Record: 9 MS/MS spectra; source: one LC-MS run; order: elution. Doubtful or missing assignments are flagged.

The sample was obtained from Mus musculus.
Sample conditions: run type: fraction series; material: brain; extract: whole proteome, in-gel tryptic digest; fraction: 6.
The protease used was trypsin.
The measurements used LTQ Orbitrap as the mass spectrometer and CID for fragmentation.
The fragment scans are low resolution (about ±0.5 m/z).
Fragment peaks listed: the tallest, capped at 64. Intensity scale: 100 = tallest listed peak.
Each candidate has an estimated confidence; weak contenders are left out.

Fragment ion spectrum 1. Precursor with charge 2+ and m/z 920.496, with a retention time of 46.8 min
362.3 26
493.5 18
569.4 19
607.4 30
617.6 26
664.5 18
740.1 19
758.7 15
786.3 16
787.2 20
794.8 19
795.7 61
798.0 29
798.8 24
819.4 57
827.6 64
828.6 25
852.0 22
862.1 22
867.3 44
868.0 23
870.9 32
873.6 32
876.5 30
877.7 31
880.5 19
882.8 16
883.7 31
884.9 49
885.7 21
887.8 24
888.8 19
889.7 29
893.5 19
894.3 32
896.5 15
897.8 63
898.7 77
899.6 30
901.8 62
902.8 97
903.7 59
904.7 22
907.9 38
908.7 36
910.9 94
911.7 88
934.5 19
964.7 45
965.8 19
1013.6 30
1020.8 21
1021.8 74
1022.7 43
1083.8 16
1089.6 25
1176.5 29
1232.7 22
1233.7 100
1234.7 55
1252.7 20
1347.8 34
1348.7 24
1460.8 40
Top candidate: HLEINPDH(+57.02)PIVETLR [about even, 55%]; HLEINPD(+57.02)HPIVETLR [less likely, 15%]
Ions assigned for the first candidate:
362.3: b3-H2O
493.5: b4
607.4: b5
617.6: y10++ or y5
795.7: y13++
819.4: b7
827.6: y7
828.6: y7 iso1
852.0: y14++
1013.6: b8
1021.8: y8
1022.7: y8 iso1
1233.7: y10
1234.7: y10 iso1
1347.8: y11
1348.7: y11 iso1
1460.8: y12

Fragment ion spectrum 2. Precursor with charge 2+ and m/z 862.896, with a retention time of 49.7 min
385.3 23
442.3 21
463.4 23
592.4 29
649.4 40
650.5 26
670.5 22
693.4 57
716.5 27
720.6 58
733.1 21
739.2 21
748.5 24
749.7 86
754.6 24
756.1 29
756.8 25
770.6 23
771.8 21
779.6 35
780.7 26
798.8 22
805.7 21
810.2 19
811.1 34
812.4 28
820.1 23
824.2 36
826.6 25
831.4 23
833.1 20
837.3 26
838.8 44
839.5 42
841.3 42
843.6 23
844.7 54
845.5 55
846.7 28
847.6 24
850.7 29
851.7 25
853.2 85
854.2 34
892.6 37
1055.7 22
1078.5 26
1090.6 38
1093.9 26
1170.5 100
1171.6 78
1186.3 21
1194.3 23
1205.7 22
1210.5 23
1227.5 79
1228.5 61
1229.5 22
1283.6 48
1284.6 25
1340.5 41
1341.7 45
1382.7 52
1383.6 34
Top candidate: WVVIGDENYGE(+57.02)GSSR [about even, 50%]
Ions assigned:
385.3: b3
592.4: y5
649.4: y6
670.5: b6
720.6: y13++
1170.5: y10
1171.6: y10 iso1
1210.5: y11-NH3
1227.5: y11
1228.5: y11 iso1
1340.5: y12

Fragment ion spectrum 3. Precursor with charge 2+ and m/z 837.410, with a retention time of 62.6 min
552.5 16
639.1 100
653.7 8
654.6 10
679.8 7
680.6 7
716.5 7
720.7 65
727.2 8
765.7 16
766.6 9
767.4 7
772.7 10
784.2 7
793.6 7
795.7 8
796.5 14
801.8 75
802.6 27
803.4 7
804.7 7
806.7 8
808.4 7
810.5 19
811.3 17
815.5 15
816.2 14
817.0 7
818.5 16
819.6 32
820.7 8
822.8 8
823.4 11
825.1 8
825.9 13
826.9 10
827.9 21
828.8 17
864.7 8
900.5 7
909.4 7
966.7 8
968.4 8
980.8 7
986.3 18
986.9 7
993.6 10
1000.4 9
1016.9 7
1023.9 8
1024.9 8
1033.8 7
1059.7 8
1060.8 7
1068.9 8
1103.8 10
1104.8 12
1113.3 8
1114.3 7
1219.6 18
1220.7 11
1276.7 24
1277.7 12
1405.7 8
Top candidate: SFYPE(+57.02)EVSSMVLTK [less likely, 35%]
Ions assigned:
639.1: y11++
720.7: y12++
765.7: y7
766.6: y7 iso1
810.5: b6
864.7: y8
909.4: b7
993.6: y9
1276.7: y11
1277.7: y11 iso1

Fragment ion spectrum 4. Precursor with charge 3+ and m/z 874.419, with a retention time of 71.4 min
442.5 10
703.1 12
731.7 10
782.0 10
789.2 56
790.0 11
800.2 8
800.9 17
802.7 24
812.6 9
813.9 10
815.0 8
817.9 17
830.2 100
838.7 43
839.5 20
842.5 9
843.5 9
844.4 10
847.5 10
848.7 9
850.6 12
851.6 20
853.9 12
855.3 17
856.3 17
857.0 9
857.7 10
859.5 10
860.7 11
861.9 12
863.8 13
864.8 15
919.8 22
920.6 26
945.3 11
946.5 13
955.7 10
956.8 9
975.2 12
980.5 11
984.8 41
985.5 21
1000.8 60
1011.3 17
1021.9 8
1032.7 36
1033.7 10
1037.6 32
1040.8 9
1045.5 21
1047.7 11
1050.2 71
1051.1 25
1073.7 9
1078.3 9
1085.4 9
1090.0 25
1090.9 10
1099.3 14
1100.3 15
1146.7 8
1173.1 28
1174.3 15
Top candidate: LYFVMEYVN(+0.98)GGDLM(+15.99)YHIQQVGK [about even, 50%]; LYFVMEYVNGGDLM(+15.99)YHIQ(+0.98)QVGK [less likely, 10%]; LYFVMEYVNGGDLM(+15.99)YHIQQ(+0.98)VGK [less likely, 10%]
Ions assigned for the first candidate:
703.1: y12++
731.7: y13++
789.2: y14++
838.7: y15++
919.8: y16++
946.5: b7
984.8: y17++
1045.5: b8
1050.2: y18++
1173.1: y20++

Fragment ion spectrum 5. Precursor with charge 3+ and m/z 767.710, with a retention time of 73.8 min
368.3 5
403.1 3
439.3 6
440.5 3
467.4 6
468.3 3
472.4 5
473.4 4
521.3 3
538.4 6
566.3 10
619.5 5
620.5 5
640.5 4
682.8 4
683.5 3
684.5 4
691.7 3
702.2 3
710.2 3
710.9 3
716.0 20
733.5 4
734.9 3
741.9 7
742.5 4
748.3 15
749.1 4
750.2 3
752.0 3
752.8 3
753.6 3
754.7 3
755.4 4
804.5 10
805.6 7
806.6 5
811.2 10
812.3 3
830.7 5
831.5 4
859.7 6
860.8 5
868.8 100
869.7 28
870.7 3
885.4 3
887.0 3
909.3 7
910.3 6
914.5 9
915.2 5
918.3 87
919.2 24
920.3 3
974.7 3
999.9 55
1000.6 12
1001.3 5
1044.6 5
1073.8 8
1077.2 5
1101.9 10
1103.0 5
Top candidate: VGFYVNTFQSIAGLEEN(+0.98)FHK [less likely, 35%]; VGFYVN(+0.98)TFQSIAGLEENFHK [less likely, 10%]; VGFYVNTFQ(+0.98)SIAGLEENFHK [less likely, 10%]
Ions assigned for the first candidate:
467.4: b4
566.3: b5
716.0: y18+++
804.5: y6
868.8: y15++
918.3: y16++
974.7: y8
999.9: y17++
1000.6: b18-H2O++
1101.9: y19++

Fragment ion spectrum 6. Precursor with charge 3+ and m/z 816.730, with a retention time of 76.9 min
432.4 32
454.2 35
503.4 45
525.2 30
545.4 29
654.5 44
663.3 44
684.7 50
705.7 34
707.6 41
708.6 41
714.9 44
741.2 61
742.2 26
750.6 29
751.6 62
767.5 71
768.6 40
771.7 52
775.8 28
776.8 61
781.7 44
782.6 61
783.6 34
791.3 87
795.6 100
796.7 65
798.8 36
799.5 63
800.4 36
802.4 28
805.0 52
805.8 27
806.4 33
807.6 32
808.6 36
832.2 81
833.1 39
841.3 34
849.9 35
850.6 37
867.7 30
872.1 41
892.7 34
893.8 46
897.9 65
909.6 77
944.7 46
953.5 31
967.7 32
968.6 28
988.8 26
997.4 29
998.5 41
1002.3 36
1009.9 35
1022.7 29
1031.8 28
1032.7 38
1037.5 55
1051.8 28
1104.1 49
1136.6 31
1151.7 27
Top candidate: IQSPQEWEAVQ(+0.98)ALTVLEAC(+57.02)M(+15.99)K [about even, 60%]; IQSPQEWEAVQALTVLEAC(+57.02)M(+15.99)K at M+1 [less likely, 10%]
Ions assigned for the first candidate:
454.2: y3
525.2: y4
654.5: y5
684.7: b12++
767.5: y6
768.6: y6 iso1
897.9: b16++
1104.1: y19++
1151.7: y10 or b20++

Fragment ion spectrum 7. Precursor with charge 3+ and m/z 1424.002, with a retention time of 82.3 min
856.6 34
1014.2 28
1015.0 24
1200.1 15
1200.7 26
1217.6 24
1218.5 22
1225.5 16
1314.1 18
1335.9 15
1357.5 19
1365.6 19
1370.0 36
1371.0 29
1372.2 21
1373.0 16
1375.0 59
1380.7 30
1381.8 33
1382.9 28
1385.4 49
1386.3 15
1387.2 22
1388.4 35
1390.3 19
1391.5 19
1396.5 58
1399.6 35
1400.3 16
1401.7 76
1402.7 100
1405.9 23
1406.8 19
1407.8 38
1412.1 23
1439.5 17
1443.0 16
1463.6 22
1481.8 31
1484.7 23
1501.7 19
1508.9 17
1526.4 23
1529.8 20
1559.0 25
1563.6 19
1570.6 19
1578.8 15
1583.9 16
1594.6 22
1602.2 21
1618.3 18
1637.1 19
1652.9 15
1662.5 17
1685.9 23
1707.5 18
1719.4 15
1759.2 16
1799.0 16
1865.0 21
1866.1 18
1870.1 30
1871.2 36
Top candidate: ISESTAQNYAHLTIAGLVGSIDNDFC(+57.02)GTDM(+15.99)TIGTDSALHR at M+2 [about even, 55%]
Ions assigned:
856.6: y8
1014.2: y18++
1200.1: y22++
1217.6: y11
1218.5: y11 iso1
1365.6: b39+++
1370.0: y26++
1526.4: b29++
1529.8: b14
1583.9: b15-NH3
1719.4: y32++
1870.1: b18
1871.2: b18 iso1

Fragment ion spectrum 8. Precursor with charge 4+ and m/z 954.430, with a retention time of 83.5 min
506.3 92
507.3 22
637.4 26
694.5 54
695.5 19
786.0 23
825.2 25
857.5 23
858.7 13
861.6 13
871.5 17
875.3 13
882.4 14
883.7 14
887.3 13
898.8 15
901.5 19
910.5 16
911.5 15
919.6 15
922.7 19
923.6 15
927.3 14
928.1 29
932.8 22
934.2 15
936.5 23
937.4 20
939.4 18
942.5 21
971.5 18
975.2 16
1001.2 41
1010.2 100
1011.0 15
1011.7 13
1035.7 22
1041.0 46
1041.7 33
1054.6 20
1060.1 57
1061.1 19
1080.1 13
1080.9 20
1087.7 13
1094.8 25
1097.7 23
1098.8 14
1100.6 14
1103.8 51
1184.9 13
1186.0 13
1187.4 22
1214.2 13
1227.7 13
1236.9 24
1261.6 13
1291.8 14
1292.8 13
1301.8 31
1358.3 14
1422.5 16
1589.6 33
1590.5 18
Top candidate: GSDWLGDQ(+0.98)DAIHYMTEQAPASVVELENYGMPFSR [about even, 40%]; GSDWLGDQDAIHYMTEQ(+0.98)APASVVELENYGMPFSR [less likely, 35%]
Ions assigned for the first candidate:
506.3: y4
507.3: y4 iso1
637.4: y5
694.5: y6
695.5: y6 iso1
857.5: y7
858.7: y7 iso1
934.2: y17++
971.5: y8
975.2: b17++
1010.2: b18++
1094.8: b20++
1100.6: y9
1301.8: b24++
1358.3: b25++
1589.6: b29++

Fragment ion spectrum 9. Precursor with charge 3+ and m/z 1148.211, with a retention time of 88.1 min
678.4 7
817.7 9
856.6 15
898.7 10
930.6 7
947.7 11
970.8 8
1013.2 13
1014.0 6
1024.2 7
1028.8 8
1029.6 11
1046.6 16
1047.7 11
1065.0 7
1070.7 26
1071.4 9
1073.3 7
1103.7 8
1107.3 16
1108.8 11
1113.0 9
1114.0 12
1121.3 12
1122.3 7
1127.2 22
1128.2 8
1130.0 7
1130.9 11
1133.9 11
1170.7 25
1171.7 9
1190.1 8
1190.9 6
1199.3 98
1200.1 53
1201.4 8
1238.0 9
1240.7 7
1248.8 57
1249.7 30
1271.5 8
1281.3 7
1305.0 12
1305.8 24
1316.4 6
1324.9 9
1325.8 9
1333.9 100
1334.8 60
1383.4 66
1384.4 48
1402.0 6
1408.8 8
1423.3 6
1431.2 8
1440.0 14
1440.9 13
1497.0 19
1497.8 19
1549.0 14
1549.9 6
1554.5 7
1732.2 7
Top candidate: SSYLNIVGLVGSIDNDFC(+71.04)GTDMTIGTDSALHR [less likely, 35%]
Ions assigned:
678.4: b6
856.6: y8
898.7: y16++
930.6: b9-NH3
1013.2: y18++
1028.8: b10-H2O
1029.6: b10-NH3
1046.6: b10
1047.7: b10 iso1
1070.7: y10 or y19++
1103.7: b11
1127.2: y20++
1170.7: y21++
1190.1: y22-H2O++
1199.3: y22++
1238.0: b23++
1248.8: y23++
1324.9: y25-H2O++
1333.9: y25++
1383.4: y26++
1440.0: y27++
1497.0: y28++